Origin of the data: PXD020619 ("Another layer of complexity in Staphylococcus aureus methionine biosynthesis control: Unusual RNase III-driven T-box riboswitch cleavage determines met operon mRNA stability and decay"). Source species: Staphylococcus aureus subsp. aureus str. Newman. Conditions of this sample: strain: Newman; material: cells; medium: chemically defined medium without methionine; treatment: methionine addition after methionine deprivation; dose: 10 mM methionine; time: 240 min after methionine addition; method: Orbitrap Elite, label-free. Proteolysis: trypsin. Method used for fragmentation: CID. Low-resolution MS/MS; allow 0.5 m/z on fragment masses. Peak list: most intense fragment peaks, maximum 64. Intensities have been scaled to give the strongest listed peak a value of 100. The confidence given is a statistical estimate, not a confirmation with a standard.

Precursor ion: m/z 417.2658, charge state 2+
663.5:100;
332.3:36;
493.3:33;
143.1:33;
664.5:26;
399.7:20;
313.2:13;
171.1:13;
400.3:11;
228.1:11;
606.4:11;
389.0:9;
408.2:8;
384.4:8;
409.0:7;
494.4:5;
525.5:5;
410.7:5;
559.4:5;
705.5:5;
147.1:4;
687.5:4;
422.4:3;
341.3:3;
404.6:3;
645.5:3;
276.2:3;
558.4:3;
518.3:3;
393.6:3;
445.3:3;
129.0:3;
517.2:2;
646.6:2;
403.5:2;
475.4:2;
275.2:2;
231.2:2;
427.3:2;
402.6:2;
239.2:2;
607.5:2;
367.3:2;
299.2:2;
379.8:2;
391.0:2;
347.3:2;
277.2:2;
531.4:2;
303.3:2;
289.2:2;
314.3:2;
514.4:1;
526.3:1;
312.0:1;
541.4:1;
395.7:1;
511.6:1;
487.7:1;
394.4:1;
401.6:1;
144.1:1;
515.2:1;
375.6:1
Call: GIGLAFKK (firm)
Mods: none
Elemental formula: C40H68N10O9
Theoretical neutral mass: 832.5171 Da
Precursor mass error: -0.0 ppm
Intensity explained: 69%
Backbone bonds with an ion: 7 of 7
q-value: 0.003
Termini: one end was not made by the enzyme
Order not shown by the fragments: none
Ion assignments: 147.1 y1; 275.2 y2; 422.4 y3; 493.3 y4; 606.4 y5; 663.5 y6; 332.3 y6++; 389.0 y7++; 171.1 b2; 228.1 b3; 341.3 b4; 559.4 b6; 687.5 b7; 143.1 a2; 313.2 a4; 494.4 y4 13C; 607.5 y5 13C; 664.5 y6 13C